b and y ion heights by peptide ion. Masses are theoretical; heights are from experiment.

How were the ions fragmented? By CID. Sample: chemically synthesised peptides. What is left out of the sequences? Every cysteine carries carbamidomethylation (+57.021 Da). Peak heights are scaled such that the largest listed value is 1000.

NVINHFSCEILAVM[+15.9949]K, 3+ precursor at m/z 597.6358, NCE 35
1. Mz=197.112 | h=2 | label=y3++
2. Mz=214.119 | h=42 | label=b2+
3. Mz=232.631 | h=1 | label=y4++
4. Mz=289.173 | h=8 | label=y5++
5. Mz=294.148 | h=15 | label=y2+
6. Mz=327.203 | h=14 | label=b3+
7. Mz=345.715 | h=16 | label=y6++
8. Mz=363.190 | h=2 | label=b6++
9. Mz=393.217 | h=52 | label=y3+
10. Mz=410.236 | h=4 | label=y7++
11. Mz=441.246 | h=7 | label=b4+
12. Mz=464.254 | h=165 | label=y4+
13. Mz=486.721 | h=29 | label=b8++
14. Mz=490.251 | h=26 | label=y8++
15. Mz=533.767 | h=25 | label=y9++
16. Mz=551.243 | h=134 | label=b9++
17. Mz=577.338 | h=250 | label=y5+
18. Mz=578.305 | h=65 | label=b5+
19. Mz=607.785 | h=132 | label=b10++
20. Mz=664.327 | h=197 | label=b11++
21. Mz=675.831 | h=19 | label=y11++
22. Mz=690.422 | h=69 | label=y6+
23. Mz=699.845 | h=109 | label=b12++
24. Mz=725.373 | h=10 | label=b6+
25. Mz=732.852 | h=101 | label=y12++
26. Mz=749.380 | h=182 | label=b13++
27. Mz=789.394 | h=1000 | label=y13++
28. Mz=812.405 | h=19 | label=b7+
29. Mz=819.464 | h=33 | label=y7+
30. Mz=822.897 | h=52 | label=b14++
31. Mz=838.929 | h=11 | label=y14++
32. Mz=972.436 | h=12 | label=b8+
33. Mz=979.495 | h=9 | label=y8+
34. Mz=1066.527 | h=8 | label=y9+
35. Mz=1101.478 | h=49 | label=b9+
36. Mz=1213.596 | h=1 | label=y10+
37. Mz=1214.562 | h=10 | label=b10+
38. Mz=1327.646 | h=2 | label=b11+
39. Mz=1398.683 | h=1 | label=b12+
40. Mz=1497.752 | h=1 | label=b13+

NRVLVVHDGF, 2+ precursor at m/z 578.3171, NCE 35
1. Mz=166.086 | h=40 | label=y1+
2. Mz=223.108 | h=13 | label=y2+
3. Mz=271.151 | h=49 | label=b2+
4. Mz=337.169 | h=8 | label=y6++
5. Mz=338.135 | h=110 | label=y3+
6. Mz=341.224 | h=5 | label=b6++
7. Mz=370.220 | h=32 | label=b3+
8. Mz=409.753 | h=385 | label=b7++
9. Mz=443.245 | h=9 | label=y8++
10. Mz=467.267 | h=541 | label=b8++
11. Mz=475.194 | h=401 | label=y4+
12. Mz=483.304 | h=180 | label=b4+
13. Mz=495.778 | h=349 | label=b9++
14. Mz=521.296 | h=32 | label=y9++
15. Mz=574.262 | h=1 | label=y5+
16. Mz=582.372 | h=156 | label=b5+
17. Mz=673.330 | h=73 | label=y6+
18. Mz=681.441 | h=1000 | label=b6+
19. Mz=786.414 | h=29 | label=y7+
20. Mz=818.500 | h=335 | label=b7+
21. Mz=885.483 | h=87 | label=y8+
22. Mz=933.526 | h=7 | label=b8+
23. Mz=990.548 | h=26 | label=b9+
24. Mz=1041.584 | h=1 | label=y9+

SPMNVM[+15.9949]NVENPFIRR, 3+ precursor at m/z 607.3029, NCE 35
1. Mz=175.119 | h=7 | label=y1+
2. Mz=185.092 | h=26 | label=b2+
3. Mz=222.656 | h=5 | label=y3++
4. Mz=316.133 | h=34 | label=b3+
5. Mz=331.220 | h=10 | label=y2+
6. Mz=344.716 | h=54 | label=y5++
7. Mz=401.738 | h=355 | label=y6++
8. Mz=430.175 | h=72 | label=b4+
9. Mz=444.304 | h=25 | label=y3+
10. Mz=466.259 | h=75 | label=y7++
11. Mz=515.793 | h=63 | label=y8++
12. Mz=529.244 | h=68 | label=b5+
13. Mz=572.815 | h=218 | label=y9++
14. Mz=591.373 | h=40 | label=y4+
15. Mz=646.332 | h=502 | label=y10++
16. Mz=676.279 | h=29 | label=b6+
17. Mz=688.425 | h=27 | label=y5+
18. Mz=695.867 | h=464 | label=y11++
19. Mz=752.888 | h=980 | label=y12++
20. Mz=790.322 | h=22 | label=b7+
21. Mz=802.468 | h=39 | label=y6+
22. Mz=818.408 | h=1000 | label=y13++
23. Mz=866.935 | h=22 | label=y14++
24. Mz=889.391 | h=19 | label=b8+
25. Mz=931.511 | h=9 | label=y7+
26. Mz=1018.433 | h=30 | label=b9+
27. Mz=1030.579 | h=10 | label=y8+
28. Mz=1132.476 | h=5 | label=b10+
29. Mz=1489.681 | h=1 | label=b13+

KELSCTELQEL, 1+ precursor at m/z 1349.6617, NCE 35
1. Mz=389.203 | h=2 | label=y3+
2. Mz=458.261 | h=9 | label=b4+
3. Mz=502.287 | h=8 | label=y4+
4. Mz=618.292 | h=41 | label=b5+
5. Mz=631.330 | h=3 | label=y5+
6. Mz=719.339 | h=99 | label=b6+
7. Mz=732.377 | h=9 | label=y6+
8. Mz=848.382 | h=309 | label=b7+
9. Mz=892.408 | h=16 | label=y7+
10. Mz=961.466 | h=643 | label=b8+
11. Mz=979.440 | h=22 | label=y8+
12. Mz=1089.525 | h=734 | label=b9+
13. Mz=1092.524 | h=40 | label=y9+
14. Mz=1218.567 | h=1000 | label=b10+
15. Mz=1221.567 | h=28 | label=y10+